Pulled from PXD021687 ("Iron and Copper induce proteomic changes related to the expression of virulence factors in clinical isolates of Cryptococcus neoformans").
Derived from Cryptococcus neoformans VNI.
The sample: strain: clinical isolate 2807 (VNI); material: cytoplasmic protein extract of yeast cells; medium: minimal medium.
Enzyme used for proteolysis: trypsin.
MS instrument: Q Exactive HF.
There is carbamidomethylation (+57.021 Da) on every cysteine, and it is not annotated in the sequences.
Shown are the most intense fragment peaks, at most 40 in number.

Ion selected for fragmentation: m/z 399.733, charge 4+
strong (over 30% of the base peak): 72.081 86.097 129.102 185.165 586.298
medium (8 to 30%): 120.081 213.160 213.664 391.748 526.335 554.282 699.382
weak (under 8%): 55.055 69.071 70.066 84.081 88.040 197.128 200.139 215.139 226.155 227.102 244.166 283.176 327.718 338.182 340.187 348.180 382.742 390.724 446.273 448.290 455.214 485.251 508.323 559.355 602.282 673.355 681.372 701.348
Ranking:
1) VPEIDFIGAKPGKPK (99%)
Mods: none
Cleavages seen: 7 of 14
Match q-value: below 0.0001
Protein: Fatty acid synthase subunit beta, fungi type (CNAG_02099, J9VVH4)
Residues: 1113-1127
Species: Cryptococcus neoformans
Observed mass: 1594.903 Da
Interpreted peaks: y2 (244.17), y5 (526.34), y6^2 (327.72), y8^2 (391.75), y9^2 (448.29), b2 (197.13), b5 (554.28), b6 (701.35), y1-18 (129.10), y2-18 (226.16), a6 (673.36), int AK (200.14), int PE (227.10), int KPG (283.18), int PEI (340.19), int PEID (455.21), int PEIDF (602.28), imm(P) (70.07), imm(V) (72.08), imm(K-17) (84.08), imm(L/I) (86.10), imm(D) (88.04), imm(F) (120.08)